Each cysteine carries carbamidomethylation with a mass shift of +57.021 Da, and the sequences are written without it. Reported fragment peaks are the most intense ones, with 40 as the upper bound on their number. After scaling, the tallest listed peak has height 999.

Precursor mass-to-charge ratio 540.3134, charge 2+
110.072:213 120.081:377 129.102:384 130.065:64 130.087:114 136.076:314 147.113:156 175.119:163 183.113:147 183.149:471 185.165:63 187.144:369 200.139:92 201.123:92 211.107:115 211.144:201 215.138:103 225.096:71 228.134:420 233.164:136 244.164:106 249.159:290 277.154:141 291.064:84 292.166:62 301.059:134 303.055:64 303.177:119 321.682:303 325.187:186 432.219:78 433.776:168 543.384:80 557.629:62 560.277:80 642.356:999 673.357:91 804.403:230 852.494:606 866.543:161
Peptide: INPLPIEQR
Conf.: secure, 99%
Other contenders: n/a
PTMs: none
Chemical formula: C48H82N14O14
Calculated monoisotopic mass: 1078.6135 Da
Bonds covered: 6 of 8
Source protein: Ran-binding protein 17 (Ranbp17, Q99NF8)
Residues whose order the peaks leave open: I1-N2, P5-I6
Matched peaks:
110.072 213 ?
120.081 377 ?
129.102 384 ?
130.065 64 ?
130.087 114 ?
136.076 314 ?
147.113 156 ?
175.119 163 y1
183.113 147 ?
183.149 471 ?
185.165 63 ?
187.144 369 ?
200.139 92 a2
201.123 92 ?
211.107 115 b2-17
211.144 201 ?
215.138 103 ?
225.096 71 ?
228.134 420 b2
233.164 136 ?
244.164 106 ?
249.159 290 ?
277.154 141 ?
291.064 84 ?
292.166 62 ?
301.059 134 ?
303.055 64 ?
303.177 119 y2
321.682 303 y5^2
325.187 186 b3
432.219 78 y3
433.776 168 ?
543.384 80 ?
557.629 62 ?
560.277 80 ?
642.356 999 y5
673.357 91 ?
804.403 230 ?
852.494 606 y7
866.543 161 ?

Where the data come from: Derived from Mus musculus. The sample: strain: E14 mouse embryonic stem cells; material: cell lysate; genotype: stable expression of human PADI4; extract: cyclic peptide pull-down. Proteins were digested with trypsin. Run on Q Exactive, fragmented with HCD.